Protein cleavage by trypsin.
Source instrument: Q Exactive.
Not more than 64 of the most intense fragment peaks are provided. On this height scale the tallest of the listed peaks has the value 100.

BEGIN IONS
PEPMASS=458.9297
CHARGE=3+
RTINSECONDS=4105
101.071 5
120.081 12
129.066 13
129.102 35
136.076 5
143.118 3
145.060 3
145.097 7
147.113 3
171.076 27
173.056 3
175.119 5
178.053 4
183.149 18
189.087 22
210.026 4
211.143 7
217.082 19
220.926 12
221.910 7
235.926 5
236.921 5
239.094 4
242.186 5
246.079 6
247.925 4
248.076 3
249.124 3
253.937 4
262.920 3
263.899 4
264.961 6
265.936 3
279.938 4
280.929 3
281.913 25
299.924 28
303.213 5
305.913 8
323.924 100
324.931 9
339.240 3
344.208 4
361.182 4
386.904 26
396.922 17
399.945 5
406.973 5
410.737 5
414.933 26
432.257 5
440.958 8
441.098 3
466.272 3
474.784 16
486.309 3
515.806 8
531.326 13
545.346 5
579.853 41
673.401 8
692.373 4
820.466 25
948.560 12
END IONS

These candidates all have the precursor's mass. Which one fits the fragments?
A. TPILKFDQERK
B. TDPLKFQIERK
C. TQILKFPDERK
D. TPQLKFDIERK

Best fit: B

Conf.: firm
Identified fragments: 147.113: y1, 303.213: y2, 432.257: y3, 673.401: y5, 820.466: y6, 410.737: y6(2+), 948.560: y7, 474.784: y7(2+), 531.326: y8(2+), 579.853: y9(2+), 386.904: y9(3+), 217.082: b2, 129.102: y1-H2O, 466.272: y7-NH3(2+), 189.087: a2, 339.240: int PLK, 486.309: int PLKF, 101.071: Imm-Q, 120.081: Imm-F